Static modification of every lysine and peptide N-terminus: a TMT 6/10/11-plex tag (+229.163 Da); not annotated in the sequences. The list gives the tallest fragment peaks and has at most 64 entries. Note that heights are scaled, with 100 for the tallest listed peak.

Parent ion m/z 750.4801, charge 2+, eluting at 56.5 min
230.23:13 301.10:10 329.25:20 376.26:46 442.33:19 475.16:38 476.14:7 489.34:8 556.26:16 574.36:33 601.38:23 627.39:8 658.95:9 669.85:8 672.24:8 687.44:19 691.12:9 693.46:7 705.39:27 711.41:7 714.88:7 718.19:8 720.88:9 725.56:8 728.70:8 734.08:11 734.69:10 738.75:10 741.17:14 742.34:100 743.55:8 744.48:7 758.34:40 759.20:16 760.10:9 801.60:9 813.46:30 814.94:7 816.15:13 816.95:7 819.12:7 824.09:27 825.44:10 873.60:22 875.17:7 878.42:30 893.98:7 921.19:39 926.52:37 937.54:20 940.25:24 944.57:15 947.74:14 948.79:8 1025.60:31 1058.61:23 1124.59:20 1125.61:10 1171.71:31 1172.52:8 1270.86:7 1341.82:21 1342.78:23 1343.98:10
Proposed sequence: VLNADAIVVK (prob. 0.99)
Chemical formula: C63[13C]8H124N14[15N]2O18 | Theoretical neutral mass: 1498.9489 Da | Error: -2.1 ppm | Explained intensity: 54% | Cleavages seen: 9 of 9 | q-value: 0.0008 | Termini: one end was not made by the enzyme | Order taken from the database: none
Interpreted peaks:
230.23 13 unassigned
301.10 10 a1
329.25 20 b1
376.26 46 y1
442.33 19 b2
475.16 38 y2
476.14 7 y2 iso1
489.34 8 unassigned
556.26 16 b3
574.36 33 y3
601.38 23 unassigned
627.39 8 b4
658.95 9 unassigned
669.85 8 unassigned
672.24 8 unassigned
687.44 19 y4
691.12 9 unassigned
693.46 7 unassigned
705.39 27 unassigned
711.41 7 unassigned
714.88 7 unassigned
718.19 8 unassigned
720.88 9 unassigned
725.56 8 unassigned
728.70 8 unassigned
734.08 11 unassigned
734.69 10 unassigned
738.75 10 unassigned
741.17 14 unassigned
742.34 100 b5
743.55 8 unassigned
744.48 7 unassigned
758.34 40 y5
759.20 16 y5 iso1
760.10 9 unassigned
801.60 9 unassigned
813.46 30 b6
814.94 7 unassigned
816.15 13 unassigned
816.95 7 unassigned
819.12 7 unassigned
824.09 27 unassigned
825.44 10 unassigned
873.60 22 y6
875.17 7 unassigned
878.42 30 unassigned
893.98 7 unassigned
921.19 39 unassigned
926.52 37 b7
937.54 20 unassigned
940.25 24 unassigned
944.57 15 y7
947.74 14 unassigned
948.79 8 unassigned
1025.60 31 b8
1058.61 23 y8
1124.59 20 b9
1125.61 10 b9 iso1
1171.71 31 y9
1172.52 8 y9 iso1
1270.86 7 unassigned
1341.82 21 unassigned
1342.78 23 unassigned
1343.98 10 unassigned

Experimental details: The sample analysed here came from Homo sapiens. The sample: material: nuclear lysate; extract: streptavidin enrichment of biotin-tagged chromatin proteins. Proteolysis: trypsin. MS instrument: LTQ Orbitrap | fragmentation: CID. Fragment tolerance: 0.5 m/z.